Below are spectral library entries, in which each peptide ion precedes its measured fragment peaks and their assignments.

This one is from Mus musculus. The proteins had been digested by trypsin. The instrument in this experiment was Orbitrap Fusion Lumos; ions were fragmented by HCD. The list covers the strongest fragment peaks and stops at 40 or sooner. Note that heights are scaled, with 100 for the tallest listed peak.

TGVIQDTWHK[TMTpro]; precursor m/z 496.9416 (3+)
110.071,15.6 Imm-H | 159.076,46.2 b2 | 159.092,14.8 Imm-W | 178.368,6.6 | 178.375,5.1 | 185.165,13.4
199.108,6.6 | 213.123,13.1 | 227.102,19.4 | 230.170,7.0 | 242.150,13.9 internal IQ | 244.093,10.9 internal QD
258.145,31.8 b3 | 271.176,7.1 | 294.693,60.9 y2^2+ | 305.214,17.8 cleaved tag | 327.130,7.1 internal QDT-18 | 345.140,11.7 internal QDT
357.177,8.2 internal IQD | 379.219,5.4 y3-17^2+ | 387.732,17.5 y3^2+ | 388.288,14.9 | 438.256,15.2 y4^2+ | 450.316,5.3
451.319,100.0 y1 | 458.224,5.8 internal IQDT | 542.281,5.4 | 550.793,24.0 y6-18^2+ | 551.286,44.2 y6-17^2+ | 559.798,23.5 y6^2+
587.375,5.4 | 588.378,92.0 y2 | 607.335,6.8 y7-18^2+ | 616.340,43.8 y7^2+ | 623.255,5.4 | 694.385,11.7 y9^2+
774.456,20.4 y3 | 875.503,9.7 y4 | 990.529,12.6 y5 | 1071.533,5.8
Conf.: firm